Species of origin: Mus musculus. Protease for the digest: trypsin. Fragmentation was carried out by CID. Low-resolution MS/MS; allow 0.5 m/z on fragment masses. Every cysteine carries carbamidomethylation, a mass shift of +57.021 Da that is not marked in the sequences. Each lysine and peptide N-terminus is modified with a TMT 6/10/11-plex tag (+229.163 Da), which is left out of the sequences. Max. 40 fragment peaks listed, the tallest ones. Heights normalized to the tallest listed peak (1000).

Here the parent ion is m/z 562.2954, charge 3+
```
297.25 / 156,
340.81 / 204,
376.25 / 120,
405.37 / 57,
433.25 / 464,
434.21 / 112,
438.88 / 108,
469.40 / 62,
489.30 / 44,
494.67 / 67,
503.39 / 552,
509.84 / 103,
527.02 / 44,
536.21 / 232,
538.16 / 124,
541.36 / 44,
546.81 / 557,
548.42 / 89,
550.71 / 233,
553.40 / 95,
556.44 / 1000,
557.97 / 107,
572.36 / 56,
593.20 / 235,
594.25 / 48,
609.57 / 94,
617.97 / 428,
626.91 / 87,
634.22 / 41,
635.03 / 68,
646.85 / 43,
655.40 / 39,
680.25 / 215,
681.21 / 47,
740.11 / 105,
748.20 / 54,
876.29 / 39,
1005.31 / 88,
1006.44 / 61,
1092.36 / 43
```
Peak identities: 376.25 [y1], 433.25 [y2], 593.20 [y3], 297.25 [y3²⁺], 680.25 [y4], 340.81 [y4²⁺], 405.37 [y5²⁺], 469.40 [y6²⁺], 634.22 [b3], 748.20 [b4], 876.29 [b5], 438.88 [b5²⁺], 1005.31 [b6], 503.39 [b6²⁺], 1092.36 [b7], 546.81 [b7²⁺], 626.91 [b8²⁺], 655.40 [b9²⁺], 617.97 [b8-H2O²⁺], 538.16 [b7-H2O²⁺ or b7-NH3²⁺], 556.44 [prec-H2O³⁺], 434.21 [y2 M+1], 594.25 [y3 M+1], 681.21 [y4 M+1], 1006.44 [b6 M+1]
Call: YQLNQESCGK - almost certain
Formula: C66[13C]8H119N17[15N]2O23S
Monoisotopic mass: 1683.8656 Da
Precursor error: -0.7 ppm
Protein match: Fractalkine (Cx3cl1, O35188)
Location: 51-60